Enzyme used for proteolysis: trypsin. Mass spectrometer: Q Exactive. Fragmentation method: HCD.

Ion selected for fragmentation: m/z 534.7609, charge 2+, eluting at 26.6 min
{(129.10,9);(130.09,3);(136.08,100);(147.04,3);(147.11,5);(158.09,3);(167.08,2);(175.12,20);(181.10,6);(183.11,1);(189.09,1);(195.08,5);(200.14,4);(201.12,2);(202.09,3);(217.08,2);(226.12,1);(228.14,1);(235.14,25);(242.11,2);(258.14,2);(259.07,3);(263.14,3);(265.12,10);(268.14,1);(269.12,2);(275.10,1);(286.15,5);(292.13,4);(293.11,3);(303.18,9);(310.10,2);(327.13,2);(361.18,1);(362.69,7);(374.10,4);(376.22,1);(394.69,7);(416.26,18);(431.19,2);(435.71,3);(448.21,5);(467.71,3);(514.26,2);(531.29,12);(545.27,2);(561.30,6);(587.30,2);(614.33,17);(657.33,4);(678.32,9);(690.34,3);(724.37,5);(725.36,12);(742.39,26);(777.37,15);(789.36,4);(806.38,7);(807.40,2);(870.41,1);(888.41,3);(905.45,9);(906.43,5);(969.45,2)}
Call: VYQM[Oxidation]DIQR
Match confidence: confident
Modifications: oxidation on M4
Molecular formula: C45H73N13O15S
Calculated mass: 1067.5070 Da
Precursor error: +0.2 ppm
Intensity explained: 64%
Bonds covered: 7 of 7
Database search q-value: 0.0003
Precursor neutral mass: 1067.507 Da
Order not fixed by the main ion series: none
Peak annotations:
{(129.10,9) = ?;(130.09,3) = ?;(136.08,100) = immonium Y;(147.04,3) = ?;(147.11,5) = ?;(158.09,3) = y1-NH3;(167.08,2) = ?;(175.12,20) = y1;(181.10,6) = ?;(183.11,1) = ?;(189.09,1) = ?;(195.08,5) = ?;(200.14,4) = ?;(201.12,2) = ?;(202.09,3) = ?;(217.08,2) = ?;(226.12,1) = ?;(228.14,1) = ?;(235.14,25) = a2;(242.11,2) = ?;(258.14,2) = ?;(259.07,3) = ?;(263.14,3) = b2;(265.12,10) = ?;(268.14,1) = ?;(269.12,2) = ?;(275.10,1) = ?;(286.15,5) = y2-NH3;(292.13,4) = internal-YQ;(293.11,3) = ?;(303.18,9) = y2;(310.10,2) = ?;(327.13,2) = ?;(361.18,1) = ?;(362.69,7) = ?;(374.10,4) = ?;(376.22,1) = ?;(394.69,7) = y6-H2O++;(416.26,18) = y3;(431.19,2) = ?;(435.71,3) = ?;(448.21,5) = ?;(467.71,3) = ?;(514.26,2) = y4-NH3;(531.29,12) = y4;(545.27,2) = ?;(561.30,6) = ?;(587.30,2) = ?;(614.33,17) = y5-CH4SO;(657.33,4) = ?;(678.32,9) = y5;(690.34,3) = ?;(724.37,5) = ?;(725.36,12) = ?;(742.39,26) = y6-CH4SO;(777.37,15) = ?;(789.36,4) = y6-NH3;(806.38,7) = y6;(807.40,2) = ?;(870.41,1) = ?;(888.41,3) = ?;(905.45,9) = y7-CH4SO;(906.43,5) = ?;(969.45,2) = y7}
Another precursor seems to contribute: YESEISGER/2 at m/z 535.24, with 293.11 b2, 361.18 y3, 448.21 y4, 561.30 y5, 690.34 y6, 777.37 y7